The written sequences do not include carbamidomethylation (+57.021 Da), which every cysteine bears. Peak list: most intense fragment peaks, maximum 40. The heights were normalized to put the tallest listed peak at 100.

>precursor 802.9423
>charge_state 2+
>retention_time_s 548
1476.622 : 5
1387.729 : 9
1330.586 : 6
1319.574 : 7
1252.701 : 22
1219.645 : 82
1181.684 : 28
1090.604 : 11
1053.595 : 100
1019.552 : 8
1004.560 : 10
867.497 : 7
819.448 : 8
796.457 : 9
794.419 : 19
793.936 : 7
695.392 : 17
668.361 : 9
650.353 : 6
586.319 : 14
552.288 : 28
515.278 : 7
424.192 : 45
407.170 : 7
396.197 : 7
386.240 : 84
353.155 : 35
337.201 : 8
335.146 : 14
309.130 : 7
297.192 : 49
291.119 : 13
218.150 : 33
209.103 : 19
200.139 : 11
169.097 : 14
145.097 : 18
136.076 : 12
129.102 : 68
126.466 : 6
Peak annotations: y2+ +KA 218.150, y4+ +PA 386.240, y5+ +E 515.278, y6+ +A 586.319, y11+ 1053.595, y12+ +K 1181.684, y13+ +A 1252.701, y14++ +H 695.392, b3+ +NTH 353.155, b4+ +A 424.192, b5+ +K 552.288, b8+ +PAV 819.448, b10+ +TV 1019.552, b11+ +A 1090.604, b12+ +E 1219.645, b14+ +PA 1387.729, y2-H2O+ 200.139, y7-NH3+ 668.361, y9-H2O+ 867.497, b3-H2O+ 335.146, b4-NH3+ 407.170, a4+ 396.197, prec-H2O++ 793.936, prec-NH3++ 794.419, int(PA) 169.097, int(HA) 209.103, int(AKP) 297.192
Call: NTHAKPAVTVAEPAKA (very high, 99%)
Modified residues: none | Elemental formula: C70H117N21O22 | Precursor mass error: +1.1 ppm | Intensity explained: 80% | Cleavages seen: 9 of 15 | From protein: EDE1 protein (SMACR_08160, A0A8S8ZCT8) | Protein positions: 933-948 | Organism: Sordaria macrospora | Precursor neutral mass: 1603.870 Da | Cleavage: one end was not made by the enzyme

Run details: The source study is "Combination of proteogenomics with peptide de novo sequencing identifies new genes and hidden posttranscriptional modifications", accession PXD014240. Taxon: Sordaria macrospora. Proteolysis: trypsin.